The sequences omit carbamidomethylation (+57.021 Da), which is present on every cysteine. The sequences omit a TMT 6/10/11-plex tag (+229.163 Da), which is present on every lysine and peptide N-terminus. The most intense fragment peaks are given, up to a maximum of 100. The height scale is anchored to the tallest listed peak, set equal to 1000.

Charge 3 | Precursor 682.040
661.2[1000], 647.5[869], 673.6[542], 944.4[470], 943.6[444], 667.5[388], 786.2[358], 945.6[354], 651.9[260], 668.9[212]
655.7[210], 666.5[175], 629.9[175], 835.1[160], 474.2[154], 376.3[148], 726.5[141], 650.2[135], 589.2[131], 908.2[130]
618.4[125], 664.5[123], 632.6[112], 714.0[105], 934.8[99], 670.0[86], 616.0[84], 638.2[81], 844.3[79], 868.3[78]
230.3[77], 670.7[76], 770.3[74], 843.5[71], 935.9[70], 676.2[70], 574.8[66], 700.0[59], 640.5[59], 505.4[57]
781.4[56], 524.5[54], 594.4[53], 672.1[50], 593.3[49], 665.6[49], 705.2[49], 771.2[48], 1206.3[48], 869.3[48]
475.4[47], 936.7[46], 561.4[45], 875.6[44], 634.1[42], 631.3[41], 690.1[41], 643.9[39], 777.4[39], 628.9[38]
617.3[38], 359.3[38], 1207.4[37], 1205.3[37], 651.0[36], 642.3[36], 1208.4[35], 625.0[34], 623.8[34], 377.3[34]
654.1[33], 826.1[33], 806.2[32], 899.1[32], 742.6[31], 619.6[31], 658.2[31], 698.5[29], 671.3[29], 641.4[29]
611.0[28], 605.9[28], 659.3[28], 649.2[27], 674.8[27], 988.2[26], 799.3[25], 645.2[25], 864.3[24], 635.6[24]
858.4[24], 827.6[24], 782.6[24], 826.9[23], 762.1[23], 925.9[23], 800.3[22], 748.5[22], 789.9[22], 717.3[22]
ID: EDSEKESYLEK
Match confidence: very high
Backbone bonds with an ion: 7 of 10; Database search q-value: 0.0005; Taxon: Homo sapiens; Neutral mass: 2043.098 Da; Order not shown by the fragments: E1-D2, E4-E6
Annotated peaks: y1 = 376.3 | y1 isotope = 377.3 | b2 = 474.2 | b2 isotope = 475.4 | y2 = 505.4 | b3 = 561.4 | b6 2+ = 589.2 | y3 = 618.4 | b7 2+ = 632.6 | y7-H2O 2+ = 668.9 | b8 2+ = 714.0 | y4 = 781.4 | y4 isotope = 782.6 | y9 2+ = 786.2 | b10 2+ = 835.1

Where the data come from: The biological material was derived from Homo sapiens. Recorded for this sample: run type: fraction series; material: hiPSC-derived pancreatic endocrine cells and adult pancreatic islets (mixed in TMT pool); extract: basic pH reversed-phase peptide fraction. The digest was prepared with trypsin. Tandem mass spectra were obtained on Orbitrap Fusion by means of CID fragmentation. Fragment m/z values are accurate only to about 0.5.